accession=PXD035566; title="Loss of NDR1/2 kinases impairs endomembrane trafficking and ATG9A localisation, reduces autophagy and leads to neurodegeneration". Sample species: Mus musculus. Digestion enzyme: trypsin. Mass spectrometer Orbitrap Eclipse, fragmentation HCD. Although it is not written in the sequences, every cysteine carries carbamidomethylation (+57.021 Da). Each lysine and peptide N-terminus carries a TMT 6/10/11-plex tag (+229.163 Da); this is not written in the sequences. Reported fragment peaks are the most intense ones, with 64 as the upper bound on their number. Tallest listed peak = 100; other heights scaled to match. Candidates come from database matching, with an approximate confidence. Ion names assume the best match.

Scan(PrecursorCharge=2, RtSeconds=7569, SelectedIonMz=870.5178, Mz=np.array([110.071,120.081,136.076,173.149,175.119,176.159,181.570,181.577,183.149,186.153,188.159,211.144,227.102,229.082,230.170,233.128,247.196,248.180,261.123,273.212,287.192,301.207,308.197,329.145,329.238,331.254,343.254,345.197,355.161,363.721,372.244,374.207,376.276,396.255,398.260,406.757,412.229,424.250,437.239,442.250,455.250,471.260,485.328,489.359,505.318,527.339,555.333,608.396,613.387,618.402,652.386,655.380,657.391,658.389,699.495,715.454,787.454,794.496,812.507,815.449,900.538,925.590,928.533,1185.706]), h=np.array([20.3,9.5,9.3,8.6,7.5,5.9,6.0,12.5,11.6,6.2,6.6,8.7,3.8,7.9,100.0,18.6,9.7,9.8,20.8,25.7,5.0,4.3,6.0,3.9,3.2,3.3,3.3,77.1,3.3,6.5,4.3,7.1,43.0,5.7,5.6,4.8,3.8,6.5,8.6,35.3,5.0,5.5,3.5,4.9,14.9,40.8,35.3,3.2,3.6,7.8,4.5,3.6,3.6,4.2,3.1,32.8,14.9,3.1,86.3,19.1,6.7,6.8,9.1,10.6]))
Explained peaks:
mz,ion
376.276,y1 +K
505.318,y2 +E
618.402,y3 +L
715.454,y4 +P
812.507,y5 +P
406.757,y5++
925.590,y6 +L
1185.706,y8 +PY
345.197,b1 +D
442.250,b2 +P
555.333,b3 +I
652.386,b4 +P
815.449,b5 +Y
928.533,b6 +L
794.496,y5-H2O
527.339,a3
787.454,a5
900.538,a6
183.149,internal PI-CO
211.144,internal PI
233.128,internal PY-CO
261.123,internal PY
308.197,internal PIP
374.207,internal IPY
437.239,internal PPLE
471.260,internal PIPY
136.076,Imm-Y
230.170,tag ion
Rank 1: DPIPYLPPLEK (99%)
Mods: only the fixed ones
Calculated mass: 1739.0275 Da
Error: -3.7 ppm
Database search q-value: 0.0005
Precursor neutral mass: 1739.021 Da
Stretches of unproven order: none